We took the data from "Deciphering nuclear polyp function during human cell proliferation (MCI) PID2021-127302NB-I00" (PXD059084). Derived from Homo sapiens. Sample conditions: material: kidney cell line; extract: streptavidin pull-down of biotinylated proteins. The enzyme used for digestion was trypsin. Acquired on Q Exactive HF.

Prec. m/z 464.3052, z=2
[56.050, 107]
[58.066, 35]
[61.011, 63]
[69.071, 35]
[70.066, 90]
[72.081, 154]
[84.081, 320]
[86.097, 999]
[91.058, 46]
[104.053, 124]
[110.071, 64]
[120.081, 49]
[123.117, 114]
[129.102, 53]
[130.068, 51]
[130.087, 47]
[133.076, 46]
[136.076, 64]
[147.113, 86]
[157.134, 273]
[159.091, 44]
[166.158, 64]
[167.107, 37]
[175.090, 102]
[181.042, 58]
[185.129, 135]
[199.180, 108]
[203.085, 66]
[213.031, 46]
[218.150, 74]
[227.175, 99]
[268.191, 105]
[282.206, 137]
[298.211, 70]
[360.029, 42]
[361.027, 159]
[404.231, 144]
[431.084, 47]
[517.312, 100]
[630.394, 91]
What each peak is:
147.113 y1 +K
218.150 y2 +A
404.231 y3 +W
517.312 y4 +I
630.394 y5 +I
185.129 b2 +AL
298.211 b3 +I
129.102 y1-18
130.087 y1-17
157.134 a2
199.180 int LI-28
227.175 int LI
84.081 imm(K-17)
86.097 imm(L/I)
159.091 imm(W)
Candidate: ALIIIWAK (0.99)
PTMs: none
Error: +0.6 ppm
Bonds covered: 6 of 7
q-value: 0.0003
From protein: Gem-associated protein 4 (GEMIN4, P57678)
Position in protein: 69-76
Organism: Homo sapiens
Measured neutral mass: 926.596 Da
Order taken from the database: A1-L2